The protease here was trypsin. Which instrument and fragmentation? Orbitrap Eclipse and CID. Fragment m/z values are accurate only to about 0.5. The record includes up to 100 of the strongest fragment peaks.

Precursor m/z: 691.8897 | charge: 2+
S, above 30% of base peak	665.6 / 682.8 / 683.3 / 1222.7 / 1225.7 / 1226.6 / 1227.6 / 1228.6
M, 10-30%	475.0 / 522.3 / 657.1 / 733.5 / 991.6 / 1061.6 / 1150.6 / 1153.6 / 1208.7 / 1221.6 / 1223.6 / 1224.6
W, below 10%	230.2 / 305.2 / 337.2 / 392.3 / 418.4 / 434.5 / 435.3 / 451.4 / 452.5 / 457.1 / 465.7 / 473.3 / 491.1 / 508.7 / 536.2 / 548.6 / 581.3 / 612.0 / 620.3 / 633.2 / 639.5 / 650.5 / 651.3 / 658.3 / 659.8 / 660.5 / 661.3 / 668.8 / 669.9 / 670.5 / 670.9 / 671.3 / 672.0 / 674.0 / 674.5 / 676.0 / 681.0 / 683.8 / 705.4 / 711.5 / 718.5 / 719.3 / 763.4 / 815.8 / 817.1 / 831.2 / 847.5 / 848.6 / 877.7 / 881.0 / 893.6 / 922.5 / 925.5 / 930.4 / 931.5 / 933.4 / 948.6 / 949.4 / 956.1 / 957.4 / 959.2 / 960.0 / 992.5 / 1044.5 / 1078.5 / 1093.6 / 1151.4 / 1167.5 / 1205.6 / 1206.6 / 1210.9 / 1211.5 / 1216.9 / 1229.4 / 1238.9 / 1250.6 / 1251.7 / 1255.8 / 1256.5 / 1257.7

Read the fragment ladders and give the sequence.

At charge 2+, a precursor m/z of 691.8897 gives a neutral mass of 1381.765 Da.

Starting from water plus a proton (19.018), the y series reads from the C-terminus:
y? 435.3: +416.3 = a gap, not read here
y? 763.4: +328.1 = a gap, not read here
y? 991.6: +228.2 = perhaps D + L/I, or E + V, or M + P, or N + N (order unknown)
What is left from the last y ion to MH+: 391.2 = S with the terminal +304.21

Reading from the N-terminal end, the b series starts at a proton (1.007):
b1 392.3: +391.3 = S with the terminal +304.21
b3 620.3: +228.0 = perhaps D + L/I, or E + V, or M + P, or N + N (order unknown)
b4 733.5: +113.2 = L/I
b5 847.5: +114.0 = N
b6 948.6: +101.1 = T
b7 1061.6: +113.0 = L/I
b8 1208.7: +147.1 = F
Spacing between the final b ion and MH+ minus water: 156.1 = R

Partial sequence: (+304.21)-S{228.0}LNTLFR. L = Leu or Ile.

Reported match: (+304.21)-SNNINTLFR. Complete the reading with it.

NN weighs 228.086, for the gap of 228.0.
Calculated mass 1381.764 Da; observed 1381.765 Da.

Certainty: 0.99
Assigned peaks: y_3 435.3, y_6 763.4, y_8 991.6, b_1 392.3, b_3 620.3, b_4 733.5, b_5 847.5, b_6 948.6, b_7 1061.6, b_8 1208.7, y_2-NH3 305.2, b_6-H2O 930.4, b_7-NH3 1044.5, a_4 705.4, prec-H2O 2+ 682.8, b_5 isotope 848.6, b_6 isotope 949.4, y_8 isotope 992.5